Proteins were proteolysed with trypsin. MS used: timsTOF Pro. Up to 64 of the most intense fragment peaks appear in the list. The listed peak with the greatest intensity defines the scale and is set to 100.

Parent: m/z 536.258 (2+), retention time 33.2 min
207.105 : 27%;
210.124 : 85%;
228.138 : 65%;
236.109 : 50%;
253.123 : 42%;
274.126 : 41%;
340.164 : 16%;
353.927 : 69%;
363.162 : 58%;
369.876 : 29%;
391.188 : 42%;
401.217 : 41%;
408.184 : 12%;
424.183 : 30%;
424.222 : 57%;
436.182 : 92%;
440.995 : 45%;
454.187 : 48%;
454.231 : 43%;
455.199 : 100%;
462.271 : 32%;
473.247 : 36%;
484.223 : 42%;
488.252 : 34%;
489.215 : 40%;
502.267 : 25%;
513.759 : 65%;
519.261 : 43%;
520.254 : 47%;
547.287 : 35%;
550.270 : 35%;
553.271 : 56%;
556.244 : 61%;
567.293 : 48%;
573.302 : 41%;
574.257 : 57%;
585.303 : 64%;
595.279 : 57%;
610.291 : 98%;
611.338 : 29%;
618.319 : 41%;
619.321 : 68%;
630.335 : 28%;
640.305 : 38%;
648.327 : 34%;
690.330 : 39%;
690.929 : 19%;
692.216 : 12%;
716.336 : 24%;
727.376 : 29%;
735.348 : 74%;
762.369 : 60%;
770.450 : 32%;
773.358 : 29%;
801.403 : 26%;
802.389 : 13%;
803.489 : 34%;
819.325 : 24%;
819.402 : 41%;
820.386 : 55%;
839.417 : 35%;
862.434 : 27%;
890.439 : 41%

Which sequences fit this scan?
SFQVGVGSGAY
Confidence: 99%
Other possibilities: -

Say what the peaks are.
y2: 253.123
y5: 454.187
y6: 553.271
y7: 610.291
b3: 363.162
b5: 519.261
b6: 618.319
b8: 762.369
b9: 819.402
b10: 890.439
y5-H2O: 436.182
y9-NH3: 820.386
b9-H2O: 801.403

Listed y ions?
y2, y5, y6 and y7.

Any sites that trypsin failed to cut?
There are none.

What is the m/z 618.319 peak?
m/z 618.319 corresponds to b6, i.e. the first 6 residues (SFQVGV), charge 1+.